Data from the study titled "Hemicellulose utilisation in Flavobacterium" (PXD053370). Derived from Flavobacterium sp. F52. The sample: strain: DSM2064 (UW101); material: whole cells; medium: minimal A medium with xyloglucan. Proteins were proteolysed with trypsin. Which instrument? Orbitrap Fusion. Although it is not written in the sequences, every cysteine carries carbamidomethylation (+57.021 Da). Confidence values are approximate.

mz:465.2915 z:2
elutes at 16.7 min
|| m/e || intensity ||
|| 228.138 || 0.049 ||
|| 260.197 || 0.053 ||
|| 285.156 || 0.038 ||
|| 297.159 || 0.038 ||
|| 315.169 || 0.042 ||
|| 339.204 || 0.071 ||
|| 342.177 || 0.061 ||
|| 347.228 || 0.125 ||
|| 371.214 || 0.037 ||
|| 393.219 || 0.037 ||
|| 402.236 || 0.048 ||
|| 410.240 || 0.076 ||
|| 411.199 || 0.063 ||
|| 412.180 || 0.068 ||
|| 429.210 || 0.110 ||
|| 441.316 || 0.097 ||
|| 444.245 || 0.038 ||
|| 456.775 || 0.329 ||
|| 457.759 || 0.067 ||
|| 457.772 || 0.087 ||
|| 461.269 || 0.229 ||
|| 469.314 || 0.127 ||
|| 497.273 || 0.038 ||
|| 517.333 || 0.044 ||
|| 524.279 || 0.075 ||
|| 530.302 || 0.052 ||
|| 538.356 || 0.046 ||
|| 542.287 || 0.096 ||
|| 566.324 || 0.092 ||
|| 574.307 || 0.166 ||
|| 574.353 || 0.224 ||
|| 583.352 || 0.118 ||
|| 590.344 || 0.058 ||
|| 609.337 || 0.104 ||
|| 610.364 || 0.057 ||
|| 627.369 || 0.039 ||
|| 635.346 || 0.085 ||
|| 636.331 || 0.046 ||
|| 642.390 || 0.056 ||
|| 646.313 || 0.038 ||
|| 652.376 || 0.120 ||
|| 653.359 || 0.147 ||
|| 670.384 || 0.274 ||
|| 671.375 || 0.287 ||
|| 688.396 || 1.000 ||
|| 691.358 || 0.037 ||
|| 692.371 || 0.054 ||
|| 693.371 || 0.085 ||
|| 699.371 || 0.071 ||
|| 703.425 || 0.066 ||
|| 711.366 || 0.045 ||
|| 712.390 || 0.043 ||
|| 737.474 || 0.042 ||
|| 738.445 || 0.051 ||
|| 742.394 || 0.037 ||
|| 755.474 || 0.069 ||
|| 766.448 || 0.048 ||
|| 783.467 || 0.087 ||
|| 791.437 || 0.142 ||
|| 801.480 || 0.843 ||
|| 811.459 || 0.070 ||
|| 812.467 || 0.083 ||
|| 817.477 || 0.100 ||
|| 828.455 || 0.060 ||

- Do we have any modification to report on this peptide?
  No.

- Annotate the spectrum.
  260.20 (y2) | 347.23 (y3) | 461.27 (y4) | 574.35 (y5) | 688.40 (y6) | 801.48 (y7) | 469.31 (b4) | 583.35 (b5) | 670.38 (b6) | 783.47 (b7) | 444.25 (y4-NH3) | 671.38 (y6-NH3) | 339.20 (b3-NH3) | 566.32 (b5-NH3) | 652.38 (b6-H2O) | 653.36 (b6-NH3) | 766.45 (b7-NH3) | 441.32 (a4) | 642.39 (a6) | 755.47 (a7) | 456.78 (parent-NH3++) | 342.18 (internal-NIN) | 429.21 (internal-NINS)

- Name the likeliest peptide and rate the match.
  {"KLNINSLK": "99%"}

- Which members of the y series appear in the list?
  y2, y3, y4, y5, y6 and y7.

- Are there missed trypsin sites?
  1 in total, after K1.

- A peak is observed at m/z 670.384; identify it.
  The peak at m/z 670.384 comes from b6, that is, the first 6 residues (KLNINS), charge 1+.

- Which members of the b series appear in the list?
  b4, b5, b6 and b7.